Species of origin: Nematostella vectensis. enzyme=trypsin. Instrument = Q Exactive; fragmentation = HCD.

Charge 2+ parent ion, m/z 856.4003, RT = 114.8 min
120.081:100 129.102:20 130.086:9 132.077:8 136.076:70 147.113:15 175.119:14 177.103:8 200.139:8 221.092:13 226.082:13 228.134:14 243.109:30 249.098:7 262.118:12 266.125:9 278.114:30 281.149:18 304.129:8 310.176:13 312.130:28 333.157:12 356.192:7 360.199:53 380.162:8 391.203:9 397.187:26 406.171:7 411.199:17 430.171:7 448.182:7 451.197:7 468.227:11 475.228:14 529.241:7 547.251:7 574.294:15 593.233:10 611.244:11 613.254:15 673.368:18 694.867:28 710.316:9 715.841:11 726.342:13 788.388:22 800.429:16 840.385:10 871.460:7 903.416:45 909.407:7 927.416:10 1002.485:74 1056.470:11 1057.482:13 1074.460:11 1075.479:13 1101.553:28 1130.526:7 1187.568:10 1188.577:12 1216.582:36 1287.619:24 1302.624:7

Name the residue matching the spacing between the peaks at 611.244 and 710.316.
Observed difference: 99.072. Matching residue: valine (V). Residue mass: 99.068.

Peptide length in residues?
Residues: 16.

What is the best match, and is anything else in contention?
YGGFADVVDDVVDGQR (confident)

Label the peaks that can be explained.
120.081	immonium F
136.076	immonium Y
175.119	y1
221.092	b2
262.118	internal GGF
278.114	b3
333.157	internal GGFA
360.199	y3
475.228	y4
574.294	y5
593.233	b6-H2O
611.244	b6
673.368	y6
710.316	b7
788.388	y7
903.416	y8
1002.485	y9
1101.553	y10
1216.582	y11
1287.619	y12

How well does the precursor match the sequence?
The error is +0.7 ppm, given a calculated m/z of 856.3997.

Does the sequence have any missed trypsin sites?
No, none.

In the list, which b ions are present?
b2, b3, b6 and b7.

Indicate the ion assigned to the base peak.
The ion at m/z 120.081 is immonium F, corresponding to the immonium ion of phenylalanine.